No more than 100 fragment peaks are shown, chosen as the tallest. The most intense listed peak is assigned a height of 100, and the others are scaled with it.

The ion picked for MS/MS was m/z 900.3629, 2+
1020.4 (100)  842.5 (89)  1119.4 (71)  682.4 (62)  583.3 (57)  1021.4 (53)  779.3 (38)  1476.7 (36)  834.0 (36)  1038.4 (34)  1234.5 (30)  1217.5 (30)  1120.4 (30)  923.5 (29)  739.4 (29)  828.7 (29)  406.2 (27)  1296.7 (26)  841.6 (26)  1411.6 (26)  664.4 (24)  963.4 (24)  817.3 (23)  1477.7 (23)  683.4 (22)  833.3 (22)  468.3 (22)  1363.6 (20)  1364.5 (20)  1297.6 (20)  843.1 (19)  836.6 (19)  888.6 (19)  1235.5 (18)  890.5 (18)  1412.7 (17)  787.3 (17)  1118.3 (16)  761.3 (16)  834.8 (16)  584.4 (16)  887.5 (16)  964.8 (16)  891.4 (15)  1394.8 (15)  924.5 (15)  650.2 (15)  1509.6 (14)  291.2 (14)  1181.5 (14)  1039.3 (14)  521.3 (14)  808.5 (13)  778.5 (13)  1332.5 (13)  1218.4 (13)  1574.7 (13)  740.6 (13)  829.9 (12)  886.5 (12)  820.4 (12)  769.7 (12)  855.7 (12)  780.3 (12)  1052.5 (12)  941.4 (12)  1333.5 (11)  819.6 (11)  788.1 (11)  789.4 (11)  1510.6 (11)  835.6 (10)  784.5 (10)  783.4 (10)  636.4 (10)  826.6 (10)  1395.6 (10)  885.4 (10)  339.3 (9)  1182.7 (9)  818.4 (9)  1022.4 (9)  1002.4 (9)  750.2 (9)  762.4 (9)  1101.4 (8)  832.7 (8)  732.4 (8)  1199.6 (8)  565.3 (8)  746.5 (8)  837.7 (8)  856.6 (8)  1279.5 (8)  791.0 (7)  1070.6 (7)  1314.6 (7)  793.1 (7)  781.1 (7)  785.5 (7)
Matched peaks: y3 +SGK = 291.2, y4 +D = 406.2, y5 +D = 521.3, y6 +E = 650.2, y7 +E = 779.3, y10 +GS[+79.9663]D = 1118.3, y11 +V = 1217.5, y12 +D = 1332.5, y14 +IE = 1574.7, b3 +PKI = 339.3, b4 +E = 468.3, b5 +D = 583.3, b6 +V = 682.4, b7 +G = 739.4, b11 = 1279.5, b13 +DD = 1509.6, y7-18 = 761.3, y9-98 = 963.4, y10-98 = 1020.4, y11-98 = 1119.4, y12-98 = 1234.5, y12-18 = 1314.6, y13-98 = 1363.6, y14-98 = 1476.7, b5-18 = 565.3, b6-18 = 664.4, b8-98 = 808.5, b9-98 = 923.5, b10-98 = 1052.5, b11-98 = 1181.5, b12-98 = 1296.7, b13-98 = 1411.6, b15-98^2+ = 778.5, b5 iso1 = 584.4, b6 iso1 = 683.4, y7-18 iso1 = 762.4, y7 iso1 = 780.3, b9-98 iso1 = 924.5, y11-98 iso1 = 1120.4, b11-98 iso1 = 1182.7, y11 iso1 = 1218.4, y12-98 iso1 = 1235.5, b12-98 iso1 = 1297.6, y12 iso1 = 1333.5, y13-98 iso1 = 1364.5, b13-98 iso1 = 1412.7, y14-98 iso1 = 1477.7, b13 iso1 = 1510.6
ID: PKIEDVGS[+79.9663]DEEDDSGK - 0.98
Precursor error: -1.9 ppm
Explained intensity: 57%
Cleavages seen: 11 of 15
Protein: Heat shock protein HSP 90-beta (Hsp90ab1, P11499)
Location: 248-263

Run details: The specimen is from Mus musculus. Experimental condition: strain: JAWS II; extract: TiO2 phosphopeptide enrichment. Recorded on LTQ Orbitrap Elite. Fragment tolerance: 0.5 m/z.